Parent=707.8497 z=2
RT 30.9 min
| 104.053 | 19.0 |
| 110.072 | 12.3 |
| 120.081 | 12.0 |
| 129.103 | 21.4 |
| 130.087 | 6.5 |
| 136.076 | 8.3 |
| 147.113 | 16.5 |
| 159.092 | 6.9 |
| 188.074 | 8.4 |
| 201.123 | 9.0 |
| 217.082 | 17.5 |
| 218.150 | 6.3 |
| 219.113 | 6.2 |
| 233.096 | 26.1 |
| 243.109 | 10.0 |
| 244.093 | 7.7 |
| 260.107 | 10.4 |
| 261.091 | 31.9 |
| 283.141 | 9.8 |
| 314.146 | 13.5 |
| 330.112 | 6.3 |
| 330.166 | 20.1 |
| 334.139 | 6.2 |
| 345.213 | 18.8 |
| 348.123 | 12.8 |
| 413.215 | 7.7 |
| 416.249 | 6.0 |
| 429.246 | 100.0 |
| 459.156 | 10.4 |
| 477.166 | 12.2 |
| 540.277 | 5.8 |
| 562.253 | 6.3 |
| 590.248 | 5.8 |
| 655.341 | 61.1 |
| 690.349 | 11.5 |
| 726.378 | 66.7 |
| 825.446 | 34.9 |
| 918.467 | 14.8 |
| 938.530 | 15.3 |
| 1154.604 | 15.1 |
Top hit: MESELVAPEPGQK
P(correct): 99%
Mods: none; Error: +2.7 ppm; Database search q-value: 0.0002; From protein: Uncharacterized protein LOC116293536 (LOC116293536, A0A6P8HW66); Precursor neutral mass: 1413.685 Da; Order not shown by the fragments: M1-E2, P8-E9, P10-Q12
Assignments: imm(M) (104.053), y1-H2O (129.103), y1-NH3 (130.087), y1 (147.113), internal ES (217.082), a2 (233.096), b2 (261.091), internal PGQ (283.141), b3-H2O (330.112), internal SEL (330.166), b3 (348.123), y4 (429.246), b4-H2O (459.156), b4 (477.166), y5-H2O (540.277), a5 (562.253), b5 (590.248), y6 (655.341), y7 (726.378), y8 (825.446), y9 (938.530), y11 (1154.604)

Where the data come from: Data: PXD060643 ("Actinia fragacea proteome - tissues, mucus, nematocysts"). Biological source: Actinia fragacea. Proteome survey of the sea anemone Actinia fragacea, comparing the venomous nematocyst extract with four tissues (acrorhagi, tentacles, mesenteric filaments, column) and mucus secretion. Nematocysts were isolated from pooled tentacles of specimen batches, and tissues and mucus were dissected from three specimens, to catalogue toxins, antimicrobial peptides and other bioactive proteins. Sample conditions: extract: SDT buffer protein extract, trypsin digest. Proteins were digested with trypsin. Acquisition: HCD on Q Exactive HF.